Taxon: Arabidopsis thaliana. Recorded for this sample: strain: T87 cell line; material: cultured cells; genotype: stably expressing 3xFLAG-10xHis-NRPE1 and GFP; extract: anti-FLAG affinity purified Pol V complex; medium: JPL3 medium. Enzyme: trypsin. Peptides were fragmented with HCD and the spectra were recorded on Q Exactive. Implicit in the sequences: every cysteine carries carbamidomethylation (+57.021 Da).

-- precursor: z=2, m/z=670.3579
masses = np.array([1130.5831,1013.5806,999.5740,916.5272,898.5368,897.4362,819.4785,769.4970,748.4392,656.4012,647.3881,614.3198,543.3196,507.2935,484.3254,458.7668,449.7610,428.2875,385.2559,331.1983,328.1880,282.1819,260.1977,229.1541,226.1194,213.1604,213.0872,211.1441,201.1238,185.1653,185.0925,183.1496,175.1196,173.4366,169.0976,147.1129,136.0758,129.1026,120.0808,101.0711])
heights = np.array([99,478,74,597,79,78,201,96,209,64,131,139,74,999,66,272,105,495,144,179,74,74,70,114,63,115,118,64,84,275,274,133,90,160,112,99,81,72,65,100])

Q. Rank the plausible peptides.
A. DPQTELIDPALK
ID confidence: 99%

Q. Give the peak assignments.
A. 101.0711 -> Imm-Q, 129.1026 -> y1-H2O, 147.1129 -> y1, 185.0925 -> a2, 213.0872 -> b2, 260.1977 -> y2, 282.1819 -> internal PAL, 428.2875 -> y4, 449.7610 -> y8++, 543.3196 -> y5, 656.4012 -> y6, 898.5368 -> y8, 999.5740 -> y9
Probably co-isolated: VLDPPATYVPIR, 2+, precursor 670.89. Ions: 175.1196 -> y1, 213.1604 -> b2, 328.1880 -> b3, 385.2559 -> y3, 484.3254 -> y4, 647.3881 -> y5, 748.4392 -> y6, 819.4785 -> y7, 916.5272 -> y8, 1013.5806 -> y9